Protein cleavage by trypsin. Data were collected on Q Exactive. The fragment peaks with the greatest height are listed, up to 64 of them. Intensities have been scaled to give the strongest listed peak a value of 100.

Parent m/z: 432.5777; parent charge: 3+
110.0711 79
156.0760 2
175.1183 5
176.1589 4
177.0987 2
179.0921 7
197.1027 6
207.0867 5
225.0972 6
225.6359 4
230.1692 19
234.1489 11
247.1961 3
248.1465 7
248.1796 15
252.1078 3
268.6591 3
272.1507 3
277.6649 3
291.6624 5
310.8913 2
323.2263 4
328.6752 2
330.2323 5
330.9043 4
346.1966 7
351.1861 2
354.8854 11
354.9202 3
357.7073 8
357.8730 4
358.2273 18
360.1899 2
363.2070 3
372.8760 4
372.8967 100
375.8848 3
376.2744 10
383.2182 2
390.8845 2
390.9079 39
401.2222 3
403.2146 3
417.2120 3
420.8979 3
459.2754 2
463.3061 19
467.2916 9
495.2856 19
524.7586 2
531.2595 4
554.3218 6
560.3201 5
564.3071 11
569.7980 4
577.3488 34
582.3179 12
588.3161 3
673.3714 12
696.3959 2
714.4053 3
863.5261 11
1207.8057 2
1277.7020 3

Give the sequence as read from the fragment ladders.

Precursor: m/z 432.5777; charge: 3+; neutral mass: 1294.711 Da.

Starting from water plus a proton (19.018), the y series reads from the C-terminus:
y1 376.2744: +357.2566 = K(+229.16)
y2 463.3061: +87.0317 = S
y3 577.3488: +114.0427 = N
y4 714.4053: +137.0565 = H
From the final y ion to the whole peptide (MH+): 581.31 = a gap, left open

b ions in order from the N-terminus, measured from a proton (1.007):
b1 358.2273: +357.2200 = Q with the terminal +229.16
b2 495.2856: +137.0583 = H
b3 582.3179: +87.0323 = S

The assignment is [+229.1629]-QHSHNSK[+229.1629], and calculation gives its mass as 1294.715 Da.

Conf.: confident
Fragment matches:
110.07,H immonium
197.10,int HS-28
207.09,int HS-18
225.10,int HS
230.17,intact tag
248.15,b2^2
252.11,int HN
291.66,b3^2
330.23,a1
351.19,b4-18^2
357.71,y4^2
358.23,b1
360.19,b4^2
376.27,y1
401.22,y5^2
417.21,b5^2
463.31,y2
467.29,a2
495.29,b2
554.32,a3
560.32,y3-17
564.31,b3-18
577.35,y3
582.32,b3
696.40,y4-18
714.41,y4